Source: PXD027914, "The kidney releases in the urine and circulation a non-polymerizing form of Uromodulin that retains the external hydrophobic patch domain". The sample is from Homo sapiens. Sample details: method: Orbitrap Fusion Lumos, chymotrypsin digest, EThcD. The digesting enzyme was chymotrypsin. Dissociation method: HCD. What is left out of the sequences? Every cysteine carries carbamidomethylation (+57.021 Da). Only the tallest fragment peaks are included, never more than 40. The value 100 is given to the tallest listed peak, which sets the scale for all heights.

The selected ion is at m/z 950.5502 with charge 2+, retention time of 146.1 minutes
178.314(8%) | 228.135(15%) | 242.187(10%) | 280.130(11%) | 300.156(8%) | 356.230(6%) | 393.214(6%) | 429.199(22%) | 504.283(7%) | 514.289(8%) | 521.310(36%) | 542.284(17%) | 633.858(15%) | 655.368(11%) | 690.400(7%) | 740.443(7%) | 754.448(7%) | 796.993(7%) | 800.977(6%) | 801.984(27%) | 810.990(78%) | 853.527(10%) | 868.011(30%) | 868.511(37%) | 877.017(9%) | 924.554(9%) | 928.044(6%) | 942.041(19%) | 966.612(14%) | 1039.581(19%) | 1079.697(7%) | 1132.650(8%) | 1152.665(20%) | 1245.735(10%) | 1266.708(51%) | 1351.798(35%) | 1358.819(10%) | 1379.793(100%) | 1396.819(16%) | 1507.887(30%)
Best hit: LADEIIIRDLNIKINF [very high, 99%]
Calculated mass: 1899.0829 Da
Share of listed intensity explained: 89%
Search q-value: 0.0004
Protein: Uromodulin (UMOD, P07911)
Protein's organism: Homo sapiens
Precursor neutral mass: 1899.086 Da
Labelled peaks:
internal-LN	228.135
internal-IK	242.187
y2	280.130
b3	300.156
internal-NIK	356.230
y3	393.214
b4	429.199
y4-NH3	504.283
a5	514.289
y4	521.310
b5	542.284
b11²⁺	633.858
b6	655.368
b12²⁺	690.400
b13²⁺	754.448
y13²⁺	800.977
b14-H2O²⁺	801.984
b14²⁺	810.990
b15²⁺	868.011
b15²⁺ isotope	868.511
b8	924.554
parent-NH3²⁺	942.041
b9	1039.581
y9	1132.650
b10	1152.665
y10	1245.735
b11	1266.708
a12	1351.798
y11	1358.819
b12	1379.793
b13	1507.887